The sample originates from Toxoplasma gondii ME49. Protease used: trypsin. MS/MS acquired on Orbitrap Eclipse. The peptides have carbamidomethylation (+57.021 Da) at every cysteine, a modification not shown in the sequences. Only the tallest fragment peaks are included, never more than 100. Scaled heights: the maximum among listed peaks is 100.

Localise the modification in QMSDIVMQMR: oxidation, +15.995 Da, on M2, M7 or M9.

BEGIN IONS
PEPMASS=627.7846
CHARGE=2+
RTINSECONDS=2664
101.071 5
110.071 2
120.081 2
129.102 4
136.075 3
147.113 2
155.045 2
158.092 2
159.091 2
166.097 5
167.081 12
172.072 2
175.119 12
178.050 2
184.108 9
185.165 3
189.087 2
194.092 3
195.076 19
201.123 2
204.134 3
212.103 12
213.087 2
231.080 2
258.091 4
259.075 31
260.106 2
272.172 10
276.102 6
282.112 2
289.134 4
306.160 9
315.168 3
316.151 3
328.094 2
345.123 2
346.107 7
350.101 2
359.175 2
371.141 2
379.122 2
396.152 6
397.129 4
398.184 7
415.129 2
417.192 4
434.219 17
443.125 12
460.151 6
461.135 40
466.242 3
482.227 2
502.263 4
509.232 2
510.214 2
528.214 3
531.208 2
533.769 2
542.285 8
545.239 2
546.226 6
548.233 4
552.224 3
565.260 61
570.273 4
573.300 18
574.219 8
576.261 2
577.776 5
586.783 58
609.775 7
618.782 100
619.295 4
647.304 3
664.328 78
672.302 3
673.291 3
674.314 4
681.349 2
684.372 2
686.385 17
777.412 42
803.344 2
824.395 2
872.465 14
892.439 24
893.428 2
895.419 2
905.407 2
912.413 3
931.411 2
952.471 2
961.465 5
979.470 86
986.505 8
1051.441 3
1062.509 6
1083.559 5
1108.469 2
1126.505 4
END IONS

The site turns out to be M2: QM[Oxidation]SDIVMQMR. A modification at M2 accounts for y4+ at 565.260, y5+ at 664.328 and y8+ at 979.470, whereas one at M7 does not. Looking at y4+ at 565.260, y5+ at 664.328 and y8+ at 979.470, the match is with M2, not with M9.

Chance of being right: 99%
Peak identities: a1+ at 101.071, y1-NH3+ at 158.092, y1+ at 175.119, b2-CH4SO+ at 212.103, b2-H2O+ at 258.091, b2-NH3+ at 259.075, internal-MQ at 260.106, b2+ at 276.102, y2-NH3+ at 289.134, y2+ at 306.160, internal-SDI at 316.151, b3-H2O+ at 345.123, b3-NH3+ at 346.107, internal-M[Oxidation]SD at 350.101, internal-VMQ at 359.175, y3-NH3+ at 417.192, y3+ at 434.219, b4-H2O+ at 460.151, b4-NH3+ at 461.135, y4-NH3+ at 548.233, y4+ at 565.260, b5-NH3+ at 574.219, precursor-H2O++ at 618.782, y5-NH3+ at 647.304, y5+ at 664.328, b6-H2O+ at 672.302, b6-NH3+ at 673.291, y6+ at 777.412, b7-H2O+ at 803.344, y7+ at 892.439, b8-H2O+ at 931.411, y8-H2O+ at 961.465, y8+ at 979.470, y9-CH4SO+ at 1062.509, y9+ at 1126.505